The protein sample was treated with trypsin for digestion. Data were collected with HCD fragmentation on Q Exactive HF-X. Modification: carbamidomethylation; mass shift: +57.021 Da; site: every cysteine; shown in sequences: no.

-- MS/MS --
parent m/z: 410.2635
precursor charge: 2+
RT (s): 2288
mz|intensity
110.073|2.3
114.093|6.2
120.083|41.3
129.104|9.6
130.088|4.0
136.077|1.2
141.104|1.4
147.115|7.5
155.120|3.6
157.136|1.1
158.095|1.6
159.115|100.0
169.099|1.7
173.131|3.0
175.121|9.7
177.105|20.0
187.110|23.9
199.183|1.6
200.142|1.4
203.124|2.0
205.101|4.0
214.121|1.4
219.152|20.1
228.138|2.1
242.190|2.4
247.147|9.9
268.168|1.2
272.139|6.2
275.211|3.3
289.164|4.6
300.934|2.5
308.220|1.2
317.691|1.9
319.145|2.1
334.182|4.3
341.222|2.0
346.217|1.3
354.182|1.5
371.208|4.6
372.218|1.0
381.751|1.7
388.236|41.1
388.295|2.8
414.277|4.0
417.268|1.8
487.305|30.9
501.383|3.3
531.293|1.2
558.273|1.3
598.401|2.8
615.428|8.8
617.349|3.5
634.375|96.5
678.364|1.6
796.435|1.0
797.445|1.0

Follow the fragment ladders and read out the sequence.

Precursor neutral mass is 818.512 Da (m/z 410.2635, charge state 2+).

y series read C-terminus first; origin at water plus a proton (19.018):
y1 147.115: +128.097 = K
y2 275.211: +128.096 = K
y3 388.295: +113.084 = L/I
y4 501.383: +113.088 = L/I
y5 615.428: +114.045 = N
Delta (MH+ - last y): 204.09 = a gap (could be F + G, in either order)

b series read N-terminus first; origin at a proton (1.007):
b2 205.101: +204.094 = a gap (could be F + G, in either order)
b3 319.145: +114.044 = N

Together the steps give <204.094>NLLKK, with each open stretch written as its mass. Each L may be isoleucine.

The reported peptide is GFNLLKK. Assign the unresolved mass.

The gap of 204.094 is GF, calculated 204.090.
Total: 818.501 Da calculated, 818.512 Da from the precursor.

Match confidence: 0.99
Peak labels: 120.083 F immonium, 129.104 y1-H2O, 130.088 y1-NH3, 147.115 y1, 177.105 a2, 205.101 b2, 275.211 y2, 308.220 y5(2+), 319.145 b3, 381.751 y6(2+), 388.295 y3, 501.383 y4, 598.401 y5-NH3, 615.428 y5